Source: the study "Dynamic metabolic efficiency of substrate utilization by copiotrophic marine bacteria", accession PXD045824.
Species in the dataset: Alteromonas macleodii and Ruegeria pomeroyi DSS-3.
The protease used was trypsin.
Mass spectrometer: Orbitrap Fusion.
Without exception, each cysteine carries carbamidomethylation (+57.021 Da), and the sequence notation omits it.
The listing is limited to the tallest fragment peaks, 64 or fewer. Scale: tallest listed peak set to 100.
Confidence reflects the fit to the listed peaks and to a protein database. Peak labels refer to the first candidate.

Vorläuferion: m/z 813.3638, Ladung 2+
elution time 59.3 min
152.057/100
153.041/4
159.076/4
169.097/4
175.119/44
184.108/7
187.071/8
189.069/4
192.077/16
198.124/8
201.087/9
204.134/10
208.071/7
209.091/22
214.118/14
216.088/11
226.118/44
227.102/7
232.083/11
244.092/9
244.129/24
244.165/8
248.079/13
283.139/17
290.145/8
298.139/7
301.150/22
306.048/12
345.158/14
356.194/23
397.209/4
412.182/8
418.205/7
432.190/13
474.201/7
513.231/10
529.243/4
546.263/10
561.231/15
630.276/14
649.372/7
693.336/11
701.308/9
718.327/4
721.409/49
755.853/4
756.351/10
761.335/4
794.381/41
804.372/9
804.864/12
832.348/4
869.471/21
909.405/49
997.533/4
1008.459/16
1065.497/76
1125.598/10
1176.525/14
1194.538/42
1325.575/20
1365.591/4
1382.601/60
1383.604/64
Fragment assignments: 159.076 is int EG-CO | 175.119 is y1 | 187.071 is int EG | 189.069 is int GM | 226.118 is b2-H2O | 227.102 is b2-NH3 | 244.092 is int QD | 244.129 is b2 | 283.139 is b3-H2O | 290.145 is y2 | 301.150 is b3 | 418.205 is y3 | 432.190 is b4 | 529.243 is y4-NH3 | 546.263 is y4 | 561.231 is b5 | 693.336 is y5 | 755.853 is y13^2 | 794.381 is y6 | 832.348 is b8 | 909.405 is y7 | 1065.497 is y9 | 1176.525 is y10-H2O | 1194.538 is y10 | 1325.575 is y11 | 1365.591 is y12-NH3 | 1382.601 is y12 | 1383.604 is y12 13C
Shortlist:
1) DKGMEGVDTFQQDR 0.99
Chemical formula: C66H104N20O26S | Monoisotopic mass: 1624.7151 Da | Precursor error: -1.3 ppm | Share of listed intensity explained: 56% | Cleavages seen: 12 of 13 | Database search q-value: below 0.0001 | Taxon: Ruegeria pomeroyi | Measured neutral mass: 1624.713 Da | Order not shown by the fragments: G6-V7